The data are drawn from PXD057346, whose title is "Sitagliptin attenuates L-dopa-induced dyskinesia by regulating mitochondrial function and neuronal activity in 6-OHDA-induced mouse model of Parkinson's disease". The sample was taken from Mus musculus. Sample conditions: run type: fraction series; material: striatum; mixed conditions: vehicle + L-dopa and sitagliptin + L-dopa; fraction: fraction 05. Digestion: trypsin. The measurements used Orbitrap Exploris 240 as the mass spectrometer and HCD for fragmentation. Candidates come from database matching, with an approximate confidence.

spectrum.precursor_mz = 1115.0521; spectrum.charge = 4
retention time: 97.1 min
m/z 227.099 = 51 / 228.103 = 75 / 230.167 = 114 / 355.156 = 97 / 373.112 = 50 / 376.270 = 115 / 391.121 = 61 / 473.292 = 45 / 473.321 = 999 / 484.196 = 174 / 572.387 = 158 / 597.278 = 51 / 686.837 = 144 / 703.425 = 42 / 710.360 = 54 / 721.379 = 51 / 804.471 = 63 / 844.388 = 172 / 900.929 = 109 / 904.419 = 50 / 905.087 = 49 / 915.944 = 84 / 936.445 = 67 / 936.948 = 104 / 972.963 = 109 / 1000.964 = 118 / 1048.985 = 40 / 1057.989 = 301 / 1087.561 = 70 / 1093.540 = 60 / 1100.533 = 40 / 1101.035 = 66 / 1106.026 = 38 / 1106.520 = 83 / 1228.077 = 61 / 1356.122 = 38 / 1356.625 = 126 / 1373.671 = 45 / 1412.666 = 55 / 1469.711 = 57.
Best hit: EK[TMT6plex]EERGEAVDEGEIAENLPEQEILIQSVC[Carbamidomethyl]ETMVPK[TMT6plex] - highly likely
Mods: a TMT 6/10/11-plex tag on K2, carbamidomethylation on C29 and a TMT 6/10/11-plex tag on K35
Chemical formula: C184[13C]8H316N46[15N]2O68S2
Matched intensity: 80%
Cleavages seen: 14 of 34
Taxon: Mus musculus
Residues whose order the peaks leave open: E1-D10, E11-E13, L18-E22, L24-V28, C29-E30
Peak assignments:
227.10 → internal-PE
230.17 → intact tag
355.16 → internal-PEQ
373.11 → internal-C[Carbamidomethyl]ET-H2O
376.27 → y_1
391.12 → internal-C[Carbamidomethyl]ET
473.32 → y_2
484.20 → internal-PEQE
572.39 → y_3
597.28 → internal-PEQEI
686.84 → b_10^2
703.43 → y_4
710.36 → internal-PEQEIL
804.47 → y_5
844.39 → b_13^2
900.93 → b_14^2
904.42 → b_22^3
936.45 → b_15^2
936.95 → b_15^2 M+1
1000.96 → b_16^2
1048.99 → b_17-H2O^2
1057.99 → b_17^2
1093.54 → y_7
1106.03 → b_18-NH3^2
1106.52 → b_18-NH3^2 M+1
1356.12 → b_22^2
1412.67 → b_23^2